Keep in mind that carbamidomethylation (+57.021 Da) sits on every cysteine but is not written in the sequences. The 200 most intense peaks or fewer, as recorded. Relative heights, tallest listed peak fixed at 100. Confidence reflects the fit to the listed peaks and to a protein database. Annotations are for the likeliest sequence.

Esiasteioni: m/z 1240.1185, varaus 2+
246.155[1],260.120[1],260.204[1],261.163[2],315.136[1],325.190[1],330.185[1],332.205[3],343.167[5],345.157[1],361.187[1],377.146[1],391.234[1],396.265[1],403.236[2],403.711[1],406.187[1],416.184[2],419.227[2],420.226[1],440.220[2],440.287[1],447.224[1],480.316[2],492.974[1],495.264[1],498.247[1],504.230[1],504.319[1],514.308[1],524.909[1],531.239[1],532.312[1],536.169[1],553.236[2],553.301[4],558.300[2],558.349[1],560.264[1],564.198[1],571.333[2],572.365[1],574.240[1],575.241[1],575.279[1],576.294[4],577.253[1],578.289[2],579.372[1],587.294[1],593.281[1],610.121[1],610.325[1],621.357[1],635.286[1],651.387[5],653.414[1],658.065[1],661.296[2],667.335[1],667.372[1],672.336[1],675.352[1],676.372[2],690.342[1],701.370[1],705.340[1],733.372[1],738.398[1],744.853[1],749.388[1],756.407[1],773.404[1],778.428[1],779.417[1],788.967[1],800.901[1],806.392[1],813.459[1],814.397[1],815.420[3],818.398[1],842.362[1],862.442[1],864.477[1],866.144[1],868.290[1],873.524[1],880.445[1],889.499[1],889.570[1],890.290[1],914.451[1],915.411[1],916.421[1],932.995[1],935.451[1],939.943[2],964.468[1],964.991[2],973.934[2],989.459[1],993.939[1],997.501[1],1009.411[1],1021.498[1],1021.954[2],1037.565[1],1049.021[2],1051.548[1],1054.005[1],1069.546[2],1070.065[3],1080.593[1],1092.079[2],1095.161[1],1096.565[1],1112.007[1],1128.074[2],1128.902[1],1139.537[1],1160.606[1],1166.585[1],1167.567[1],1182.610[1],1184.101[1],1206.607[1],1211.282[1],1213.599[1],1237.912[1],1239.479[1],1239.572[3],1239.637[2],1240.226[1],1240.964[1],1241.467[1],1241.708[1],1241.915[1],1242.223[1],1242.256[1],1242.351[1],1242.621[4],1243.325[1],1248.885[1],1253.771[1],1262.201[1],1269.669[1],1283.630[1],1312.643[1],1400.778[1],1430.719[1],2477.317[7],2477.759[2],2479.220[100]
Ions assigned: 391.23: y_3 +MLK; 504.32: y_4 +L; 651.39: y_5 +F; 880.45: y_7 +ND; 1080.59: y_9 +VT; 935.45: y_16^2; 1182.61: y_21^2; 343.17: b_3 +(fo)-SIN; 440.22: b_4 +P; 553.30: b_5 +L; 610.33: b_6 +G; 667.34: b_7 +G; 814.40: b_8 +F; 1213.60: b_11 +VHY; 749.39: y_6-NH3; 862.44: y_7-H2O; 964.47: y_8-NH3
Peptide matches:
#1 (fo)-SINPLGGFVHYGEVTNDFLMLK (0.25)
#2 (fo)-SINPLGGFVHYGEVTNDFIMLK (0.10)
Leucine and isoleucine cannot be told apart here.
Observed mass: 2478.222 Da

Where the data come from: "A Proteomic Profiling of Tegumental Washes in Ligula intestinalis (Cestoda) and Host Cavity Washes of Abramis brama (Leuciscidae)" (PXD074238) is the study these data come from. The study characterises the host–parasite interface between Ligula intestinalis plerocercoids and their fish host, the common bream. Proteomes of tegumental washes from the parasite surface and of body cavity washes from infected and uninfected bream were compared, with each sample run in duplicate. The sample: extract: PBS wash with protease inhibitors. enzyme=trypsin. Which instrument? timsTOF Pro.